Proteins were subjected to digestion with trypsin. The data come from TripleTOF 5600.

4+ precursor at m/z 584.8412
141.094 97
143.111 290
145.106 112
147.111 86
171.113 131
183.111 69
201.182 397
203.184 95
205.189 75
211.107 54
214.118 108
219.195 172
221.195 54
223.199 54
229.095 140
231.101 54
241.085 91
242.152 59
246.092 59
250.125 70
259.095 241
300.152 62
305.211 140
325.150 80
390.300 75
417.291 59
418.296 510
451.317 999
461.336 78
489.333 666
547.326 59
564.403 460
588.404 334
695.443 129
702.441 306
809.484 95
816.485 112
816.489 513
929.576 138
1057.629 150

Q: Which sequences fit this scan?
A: [+304.2054]-LAVNNIAGIEEVNMIK[+304.2054] (0.99)

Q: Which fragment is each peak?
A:
171.113,int. AV
214.118,int. VN
242.152,int. IAG
246.092,int. NM
305.211,cleaved tag
390.300,a1
418.296,b1
451.317,y1
461.336,a2
489.333,b2
564.403,y2
588.404,b3
695.443,y3
702.441,b4
809.484,y4
816.489,b5
929.576,b6
1057.629,b8